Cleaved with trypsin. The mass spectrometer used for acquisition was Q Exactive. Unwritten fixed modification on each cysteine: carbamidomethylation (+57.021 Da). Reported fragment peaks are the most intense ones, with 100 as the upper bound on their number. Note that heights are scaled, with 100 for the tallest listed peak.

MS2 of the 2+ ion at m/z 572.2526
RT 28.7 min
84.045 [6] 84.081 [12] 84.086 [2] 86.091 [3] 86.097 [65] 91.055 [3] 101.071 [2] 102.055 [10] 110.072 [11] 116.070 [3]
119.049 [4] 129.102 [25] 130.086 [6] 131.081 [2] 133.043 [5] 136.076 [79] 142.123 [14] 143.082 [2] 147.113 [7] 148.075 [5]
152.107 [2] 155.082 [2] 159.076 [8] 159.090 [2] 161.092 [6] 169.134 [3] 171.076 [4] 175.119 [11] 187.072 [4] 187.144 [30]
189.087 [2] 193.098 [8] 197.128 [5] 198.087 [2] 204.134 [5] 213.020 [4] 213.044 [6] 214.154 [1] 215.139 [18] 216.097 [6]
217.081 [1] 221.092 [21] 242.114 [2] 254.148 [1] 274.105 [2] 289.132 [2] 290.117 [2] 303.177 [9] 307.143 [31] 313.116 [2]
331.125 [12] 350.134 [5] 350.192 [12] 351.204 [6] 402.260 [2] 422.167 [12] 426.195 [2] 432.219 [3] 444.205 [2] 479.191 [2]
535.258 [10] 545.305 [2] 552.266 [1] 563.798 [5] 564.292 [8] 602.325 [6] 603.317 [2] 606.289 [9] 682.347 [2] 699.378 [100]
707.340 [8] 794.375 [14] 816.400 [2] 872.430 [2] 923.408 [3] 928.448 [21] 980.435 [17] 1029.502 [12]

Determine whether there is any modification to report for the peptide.
Negative.

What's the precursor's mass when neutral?
Evaluating 2 × (m/z − 1.00728) gives 1142.491 Da.

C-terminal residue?
Lysine, K.

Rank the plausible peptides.
YGESTALDCK
Posterior probability: 99%
Also possible: none

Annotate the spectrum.
84.045 = imm E-H2O; 84.081 = imm K-NH3; 86.097 = imm L/I; 102.055 = imm E; 129.102 = y1-H2O; 130.086 = y1-NH3; 133.043 = imm C(cam); 136.076 = imm Y; 147.113 = y1; 193.098 = a2; 221.092 = b2; 274.105 = internal GES; 289.132 = y2-H2O; 290.117 = y2-NH3; 307.143 = y2; 350.134 = b3; 422.167 = y3; 535.258 = y4; 606.289 = y5; 707.340 = y6; 794.375 = y7; 923.408 = y8; 980.435 = y9

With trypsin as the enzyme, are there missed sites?
No.

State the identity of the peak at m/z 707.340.
The identity of the m/z 707.340 peak is y6: the last 6 residues (TALDCK), charge 1+.

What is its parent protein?
Serpin domain-containing protein (DPMN_055933, A0A9D4HT55), residues 206 to 215.